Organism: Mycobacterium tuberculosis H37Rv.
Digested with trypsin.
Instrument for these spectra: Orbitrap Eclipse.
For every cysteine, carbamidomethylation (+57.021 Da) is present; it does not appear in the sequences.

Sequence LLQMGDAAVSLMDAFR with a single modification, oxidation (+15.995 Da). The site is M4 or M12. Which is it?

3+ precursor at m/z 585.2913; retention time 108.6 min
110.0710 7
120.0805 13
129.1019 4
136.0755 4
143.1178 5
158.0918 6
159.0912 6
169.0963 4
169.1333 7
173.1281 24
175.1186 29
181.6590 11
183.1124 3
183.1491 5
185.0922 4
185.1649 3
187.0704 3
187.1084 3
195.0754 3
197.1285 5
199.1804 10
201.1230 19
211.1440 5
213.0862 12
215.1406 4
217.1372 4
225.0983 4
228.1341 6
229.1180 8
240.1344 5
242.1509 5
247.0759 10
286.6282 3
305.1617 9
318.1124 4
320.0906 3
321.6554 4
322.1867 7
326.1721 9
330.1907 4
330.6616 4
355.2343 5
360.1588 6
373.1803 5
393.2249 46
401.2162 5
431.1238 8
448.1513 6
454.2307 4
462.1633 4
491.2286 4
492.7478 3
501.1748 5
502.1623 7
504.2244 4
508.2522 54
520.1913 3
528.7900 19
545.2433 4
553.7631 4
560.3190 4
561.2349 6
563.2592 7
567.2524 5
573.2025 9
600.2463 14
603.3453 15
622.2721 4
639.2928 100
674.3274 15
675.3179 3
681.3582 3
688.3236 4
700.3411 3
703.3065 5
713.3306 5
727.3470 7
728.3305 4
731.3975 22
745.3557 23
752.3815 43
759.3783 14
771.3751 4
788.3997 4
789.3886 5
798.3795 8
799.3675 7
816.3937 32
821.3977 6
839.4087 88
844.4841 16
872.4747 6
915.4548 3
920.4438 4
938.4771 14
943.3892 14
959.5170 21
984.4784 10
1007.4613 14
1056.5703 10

So it is M4: LLQM[Oxidation]GDAAVSLMDAFR. The site that agrees with y5+ at 639.2928, y6+ at 752.3815 and y7+ at 839.4087 is M4 and not M12.

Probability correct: 0.99
Peaks accounted for:
639.29 y5+
839.41 y7+
508.25 y4+
393.22 y3+
752.38 y6+
816.39 b8+
175.12 y1+
173.13 internal SL-CO
745.36 b7+
201.12 internal SL
938.48 y8+
120.08 imm F
199.18 a2+
984.48 b10-H2O+
247.08 internal MD
305.16 y2-NH3+
798.38 b8-H2O+
727.35 b7-H2O+
799.37 b8-NH3+
322.19 y2+
448.15 internal QM[Oxidation]GD
158.09 y1-NH3+
360.16 internal LMD
821.40 y7-H2O+
242.15 internal LQ
355.23 b3+
788.40 a8+
491.23 y4-NH3+
728.33 b7-NH3+
169.10 internal VS-H2O
622.27 y5-NH3+
318.11 internal MDA
187.07 internal DA
320.09 internal M[Oxidation]GD
187.11 internal VS
183.11 internal SL-H2O
915.45 b9+
681.36 b7-CH4SO+